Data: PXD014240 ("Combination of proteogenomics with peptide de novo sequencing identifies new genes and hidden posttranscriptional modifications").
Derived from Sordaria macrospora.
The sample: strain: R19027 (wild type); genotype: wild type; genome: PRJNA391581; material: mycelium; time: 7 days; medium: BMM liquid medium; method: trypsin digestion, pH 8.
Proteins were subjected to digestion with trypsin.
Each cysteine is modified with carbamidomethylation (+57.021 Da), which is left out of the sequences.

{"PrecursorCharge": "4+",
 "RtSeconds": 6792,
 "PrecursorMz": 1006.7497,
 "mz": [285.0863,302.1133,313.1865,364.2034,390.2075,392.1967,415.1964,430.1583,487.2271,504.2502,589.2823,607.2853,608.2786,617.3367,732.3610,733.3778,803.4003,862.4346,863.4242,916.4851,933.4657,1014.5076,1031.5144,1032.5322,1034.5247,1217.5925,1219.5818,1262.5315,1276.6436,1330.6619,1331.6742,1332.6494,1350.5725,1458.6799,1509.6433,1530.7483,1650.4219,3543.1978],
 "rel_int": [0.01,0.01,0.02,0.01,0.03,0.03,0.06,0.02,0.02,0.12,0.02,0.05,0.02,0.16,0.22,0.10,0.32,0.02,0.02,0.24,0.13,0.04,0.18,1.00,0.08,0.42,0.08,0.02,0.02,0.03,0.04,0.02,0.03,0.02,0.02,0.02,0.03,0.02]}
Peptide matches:
1. KGFITGEEAVPFFSQSNLNEDALAQIWDLADINSAGR (90%)
Monoisotopic mass: 4022.9650 Da | Precursor mass error: +1.2 ppm | Intensity explained: 89% | Bond coverage: 15 of 36 | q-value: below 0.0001 | Observed mass: 4022.970 Da | Order not shown by the fragments: K1-E7, P11-F12, F13-S16, N17-Q25, S34-R37
Identified fragments:
m/z 302.1133: WD internal
m/z 313.1865: LAQ internal
m/z 390.2075: y4+
m/z 392.1967: PFF internal
m/z 415.1964: IWD internal
m/z 430.1583: NEDA internal
m/z 487.2271: y5-NH3+
m/z 504.2502: y5+
m/z 607.2853: PFFSQ internal
m/z 617.3367: y6+
m/z 732.3610: y7+
m/z 733.3778: b7+
m/z 803.4003: y8+
m/z 862.4346: b8+
m/z 863.4242: b16++
m/z 916.4851: y9+
m/z 933.4657: b9+
m/z 1014.5076: b10-H2O+
m/z 1031.5144: y10+
m/z 1032.5322: b10+
m/z 1217.5925: y11+
m/z 1276.6436: b12+
m/z 1330.6619: y12+
m/z 1331.6742: y12+ iso1